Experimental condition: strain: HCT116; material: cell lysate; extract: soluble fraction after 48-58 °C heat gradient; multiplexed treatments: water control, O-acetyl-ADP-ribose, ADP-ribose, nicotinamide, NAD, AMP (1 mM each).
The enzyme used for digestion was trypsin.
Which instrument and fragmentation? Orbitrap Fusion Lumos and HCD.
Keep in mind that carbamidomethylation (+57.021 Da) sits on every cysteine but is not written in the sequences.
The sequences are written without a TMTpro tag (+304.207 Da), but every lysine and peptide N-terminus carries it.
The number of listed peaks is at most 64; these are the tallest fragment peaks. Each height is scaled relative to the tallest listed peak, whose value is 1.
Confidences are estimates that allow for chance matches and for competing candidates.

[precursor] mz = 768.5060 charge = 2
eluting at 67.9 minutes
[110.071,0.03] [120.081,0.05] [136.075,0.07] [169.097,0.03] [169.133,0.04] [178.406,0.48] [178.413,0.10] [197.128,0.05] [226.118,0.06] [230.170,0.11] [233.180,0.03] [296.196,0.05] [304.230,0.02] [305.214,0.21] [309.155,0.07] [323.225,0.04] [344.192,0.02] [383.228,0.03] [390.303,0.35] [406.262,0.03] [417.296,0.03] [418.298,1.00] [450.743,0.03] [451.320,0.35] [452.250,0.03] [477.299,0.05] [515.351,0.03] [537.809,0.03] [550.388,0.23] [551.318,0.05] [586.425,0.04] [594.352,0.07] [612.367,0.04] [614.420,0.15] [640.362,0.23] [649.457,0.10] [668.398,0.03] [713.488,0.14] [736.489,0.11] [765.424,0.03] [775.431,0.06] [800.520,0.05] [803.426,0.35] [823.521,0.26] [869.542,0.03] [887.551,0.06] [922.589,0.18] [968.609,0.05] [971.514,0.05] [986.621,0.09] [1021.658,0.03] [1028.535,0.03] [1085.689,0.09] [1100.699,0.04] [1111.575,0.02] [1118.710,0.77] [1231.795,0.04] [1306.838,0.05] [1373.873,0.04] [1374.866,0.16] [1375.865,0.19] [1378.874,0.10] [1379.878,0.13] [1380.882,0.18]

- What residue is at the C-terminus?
  K (lysine).

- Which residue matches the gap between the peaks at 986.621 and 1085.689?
  A difference of 99.068 is observed; it matches valine (V), residue mass 99.068.

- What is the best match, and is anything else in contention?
  LPVVSSVVK (99%)

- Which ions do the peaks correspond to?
  418.298  b1
1118.710  y8
390.303  a1
451.320  y1
823.521  y5
550.388  y2
305.214  tag ion
922.589  y6
614.420  b3
713.488  b4
736.489  y4
649.457  y3
986.621  b7
1085.689  b8
887.551  b6
197.128  int. PV
800.520  b5
968.609  b7-18
296.196  int. PVV
586.425  a3
1100.699  y8-18
169.133  int. PV-28
1021.658  y7
869.542  b6-18
383.228  int. PVVS
515.351  b2

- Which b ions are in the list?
  b1, b2, b3, b4, b5, b6, b7 and b8.

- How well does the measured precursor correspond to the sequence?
  The computed m/z is 768.5045; the error is therefore +2.0 ppm.